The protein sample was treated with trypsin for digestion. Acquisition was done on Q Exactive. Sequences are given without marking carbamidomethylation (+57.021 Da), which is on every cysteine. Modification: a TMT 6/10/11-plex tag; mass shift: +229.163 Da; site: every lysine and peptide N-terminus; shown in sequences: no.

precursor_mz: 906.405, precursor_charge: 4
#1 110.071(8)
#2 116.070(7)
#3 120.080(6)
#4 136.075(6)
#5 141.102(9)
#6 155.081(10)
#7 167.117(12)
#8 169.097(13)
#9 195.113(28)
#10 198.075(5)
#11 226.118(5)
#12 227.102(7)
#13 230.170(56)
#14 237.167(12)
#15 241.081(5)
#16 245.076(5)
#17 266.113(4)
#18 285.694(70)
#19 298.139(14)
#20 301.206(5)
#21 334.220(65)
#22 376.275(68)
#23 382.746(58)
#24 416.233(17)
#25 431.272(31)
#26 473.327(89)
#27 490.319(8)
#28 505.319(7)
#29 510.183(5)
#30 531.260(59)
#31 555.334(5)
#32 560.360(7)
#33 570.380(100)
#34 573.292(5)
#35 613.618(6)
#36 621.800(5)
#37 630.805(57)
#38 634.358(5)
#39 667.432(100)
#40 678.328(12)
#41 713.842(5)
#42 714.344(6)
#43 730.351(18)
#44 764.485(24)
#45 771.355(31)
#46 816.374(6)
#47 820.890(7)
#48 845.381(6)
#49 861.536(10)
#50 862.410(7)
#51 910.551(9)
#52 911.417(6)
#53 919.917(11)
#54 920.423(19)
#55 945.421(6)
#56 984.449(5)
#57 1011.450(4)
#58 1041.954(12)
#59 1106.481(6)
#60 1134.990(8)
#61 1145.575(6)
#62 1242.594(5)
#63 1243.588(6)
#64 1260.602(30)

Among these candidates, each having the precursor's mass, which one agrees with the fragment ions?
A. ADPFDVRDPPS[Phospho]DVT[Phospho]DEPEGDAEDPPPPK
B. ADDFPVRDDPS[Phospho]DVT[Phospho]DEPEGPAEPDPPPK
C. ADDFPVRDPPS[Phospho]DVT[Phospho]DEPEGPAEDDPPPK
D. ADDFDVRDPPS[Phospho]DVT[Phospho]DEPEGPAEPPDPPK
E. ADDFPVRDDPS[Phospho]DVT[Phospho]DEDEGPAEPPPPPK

E = ADDFPVRDDPS[Phospho]DVT[Phospho]DEDEGPAEPPPPPK.

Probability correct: 99%
Fragment matches: 667.43 [y4], 570.38 [y3], 473.33 [y2], 285.69 [y3++], 376.28 [y1], 334.22 [y4++], 531.26 [b3], 382.75 [y5++], 630.81 [b9++], 230.17 [intact tag], 431.27 [y6++], 771.36 [b12-H3PO4++], 1260.60 [b9], 195.11 [internal PP], 764.49 [y5], 416.23 [b2], 298.14 [internal PAE], 169.10 [internal PA], 237.17 [y2++], 678.33 [b4], 167.12 [internal PP-CO], 155.08 [internal GP], 861.54 [y6], 141.10 [internal PA-CO], 820.89 [b13-H3PO4++], 227.10 [internal EP], 1145.58 [b8], 120.08 [immonium F], 1243.59 [b9-H2O isotope], 714.34 [b11-H3PO4++ isotope], 621.80 [b9-H2O++], 1242.59 [b9-H2O], 573.29 [b8++], 713.84 [b11-H3PO4++], 245.08 [internal DE], 301.21 [b1], 226.12 [internal GPA]